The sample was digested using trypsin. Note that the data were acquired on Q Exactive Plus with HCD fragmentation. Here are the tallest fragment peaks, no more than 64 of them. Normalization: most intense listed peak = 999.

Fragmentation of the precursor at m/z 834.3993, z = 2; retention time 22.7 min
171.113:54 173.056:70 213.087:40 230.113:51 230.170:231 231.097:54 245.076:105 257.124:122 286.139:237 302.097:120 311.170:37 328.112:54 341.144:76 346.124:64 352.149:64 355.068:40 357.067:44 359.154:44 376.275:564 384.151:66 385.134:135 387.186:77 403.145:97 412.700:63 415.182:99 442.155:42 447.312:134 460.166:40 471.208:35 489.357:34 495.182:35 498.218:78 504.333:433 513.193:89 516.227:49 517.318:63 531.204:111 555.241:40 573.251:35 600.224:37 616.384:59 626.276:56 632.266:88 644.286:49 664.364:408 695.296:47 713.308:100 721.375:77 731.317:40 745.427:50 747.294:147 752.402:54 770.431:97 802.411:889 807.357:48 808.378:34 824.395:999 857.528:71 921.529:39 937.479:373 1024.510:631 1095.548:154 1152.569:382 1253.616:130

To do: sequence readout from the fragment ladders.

The precursor, m/z 834.3993 with charge state 2+, has neutral mass 1666.784 Da.

y ions, from the C-terminus, starting at water plus a proton (19.018):
y1 376.275: +357.257 = K(+229.16)
y2 447.312: +71.037 = A
y3 504.333: +57.021 = G
y4 664.364: +160.031 = C(+57.02)
y5 824.395: +160.031 = C(+57.02)
y6 937.479: +113.084 = L/I
y7 1024.510: +87.031 = S
y8 1095.548: +71.038 = A
y9 1152.569: +57.021 = G
y10 1253.616: +101.047 = T
Delta mass, final y ion to intact peptide (MH+): 414.18 = a gap (residues unknown)

b series, N-terminal residue first, counted from a proton (1.007):
b2 171.113: +170.106 = a gap that fits A + V, or G + L/I (order open)
b3 286.139: +115.026 = D
b4 415.182: +129.043 = E
b5 516.227: +101.045 = T
b6 573.251: +57.024 = G
b7 644.286: +71.035 = A
b8 731.317: +87.031 = S

Combined: {170.106}DETGASLC[+57.0215]C[+57.0215]GAK[+229.1629]. These steps give only the mass of each gap. Any L could be I.

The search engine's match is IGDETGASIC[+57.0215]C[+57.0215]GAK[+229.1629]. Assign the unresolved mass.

Gap 170.106 -> IG (170.106)
The peptide's calculated mass is 1666.786 Da.

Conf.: 99%
Explained peaks: 376.275 (y1); 447.312 (y2); 504.333 (y3); 664.364 (y4); 824.395 (y5); 937.479 (y6); 1024.510 (y7); 1095.548 (y8); 1152.569 (y9); 1253.616 (y10); 171.113 (b2); 286.139 (b3); 415.182 (b4); 516.227 (b5); 573.251 (b6); 644.286 (b7); 731.317 (b8); 498.218 (b5-18); 555.241 (b6-18); 626.276 (b7-18); 713.308 (b8-18); 387.186 (a4); 173.056 (internal-GD); 213.087 (internal-ET-18); 230.113 (internal-TGA); 231.097 (internal-ET); 245.076 (internal-DE); 302.097 (internal-GDE); 328.112 (internal-DET-18); 346.124 (internal-DET); 359.154 (internal-ETGA); 403.145 (internal-GDET); 230.170 (cleaved tag)